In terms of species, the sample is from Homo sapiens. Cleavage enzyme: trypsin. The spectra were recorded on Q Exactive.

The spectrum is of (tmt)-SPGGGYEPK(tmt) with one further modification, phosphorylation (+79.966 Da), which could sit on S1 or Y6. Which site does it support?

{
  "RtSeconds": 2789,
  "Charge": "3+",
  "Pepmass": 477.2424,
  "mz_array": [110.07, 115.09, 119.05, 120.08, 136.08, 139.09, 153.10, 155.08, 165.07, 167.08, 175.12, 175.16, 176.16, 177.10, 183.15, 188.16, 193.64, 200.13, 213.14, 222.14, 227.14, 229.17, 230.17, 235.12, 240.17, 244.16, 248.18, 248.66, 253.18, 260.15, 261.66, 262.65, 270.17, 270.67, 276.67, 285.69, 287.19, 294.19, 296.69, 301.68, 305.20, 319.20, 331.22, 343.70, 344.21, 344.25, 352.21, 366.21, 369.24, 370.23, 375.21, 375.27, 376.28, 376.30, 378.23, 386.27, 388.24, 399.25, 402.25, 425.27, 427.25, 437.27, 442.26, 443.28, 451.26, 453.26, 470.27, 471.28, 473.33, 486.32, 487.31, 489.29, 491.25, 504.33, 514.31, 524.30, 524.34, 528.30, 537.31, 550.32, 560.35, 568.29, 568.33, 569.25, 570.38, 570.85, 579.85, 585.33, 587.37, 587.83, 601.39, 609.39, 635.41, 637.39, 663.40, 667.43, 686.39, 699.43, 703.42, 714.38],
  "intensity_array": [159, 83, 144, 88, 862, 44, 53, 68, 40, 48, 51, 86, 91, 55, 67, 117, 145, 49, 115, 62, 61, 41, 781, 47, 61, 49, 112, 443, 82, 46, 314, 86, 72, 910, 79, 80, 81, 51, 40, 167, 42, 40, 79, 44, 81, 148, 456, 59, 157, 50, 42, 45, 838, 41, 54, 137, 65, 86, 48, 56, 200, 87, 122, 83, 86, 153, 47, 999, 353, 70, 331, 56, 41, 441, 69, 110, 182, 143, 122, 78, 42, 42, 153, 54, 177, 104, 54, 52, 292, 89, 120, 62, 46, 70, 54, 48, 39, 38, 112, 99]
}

Y6, not S1, is consistent with b3 at 471.28 and b4 at 528.30. The modification is on Y6: (tmt)-SPGGGY(ph)EPK(tmt).

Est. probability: 0.85
Other contenders: (tmt)-S(ph)PGGGYEPK(tmt) (prob. 0.05)
What each peak is (best match): y1 at 376.28, y2 at 473.33, b3 at 471.28, b4 at 528.30, y3-NH3 at 585.33, b3-H2O at 453.26, a3 at 443.28, immonium Y at 136.08, whole tag at 230.17